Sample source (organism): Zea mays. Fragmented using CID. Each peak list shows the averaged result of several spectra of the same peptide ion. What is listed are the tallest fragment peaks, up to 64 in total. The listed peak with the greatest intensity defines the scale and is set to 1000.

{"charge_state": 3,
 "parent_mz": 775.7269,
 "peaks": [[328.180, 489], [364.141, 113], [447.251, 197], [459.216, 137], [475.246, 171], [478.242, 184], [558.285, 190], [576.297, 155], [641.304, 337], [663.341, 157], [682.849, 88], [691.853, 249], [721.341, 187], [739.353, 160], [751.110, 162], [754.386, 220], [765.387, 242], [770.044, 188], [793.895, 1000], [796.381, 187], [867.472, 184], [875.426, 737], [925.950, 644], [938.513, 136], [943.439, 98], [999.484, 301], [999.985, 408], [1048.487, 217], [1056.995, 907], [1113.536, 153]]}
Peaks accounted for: y4 478.242, y5 +Y 641.304, y6 +I 754.386, y7 +L 867.472, y8 +A 938.513, y12^2 663.341, y13^2 +G 691.853, y14^2 +F 765.387, y15^2 +G 793.895, y16^2 +Y 875.426, y17^2 +T 925.950, y18^2 +F 999.484, y19^2 +D 1056.995, y20^2 +L 1113.536, b3 +VLD 328.180, b4 +F 475.246, b5 +T 576.297, b6 +Y 739.353, b7 +G 796.381, b8 +F 943.439, y13-H2O^2 682.849, y19-NH3^2 1048.487, b5-H2O 558.285, b6-H2O 721.341, a4 447.251, p-NH3^3 770.044, internal-DFT 364.141, y18^2 iso1 999.985
Candidate: VLDFTYGFGTANTALIYHHGK
Match confidence: 0.99
PTMs: none
Theoretical neutral mass: 2324.1590 Da
Explained intensity: 97%
Bonds covered: 14 of 20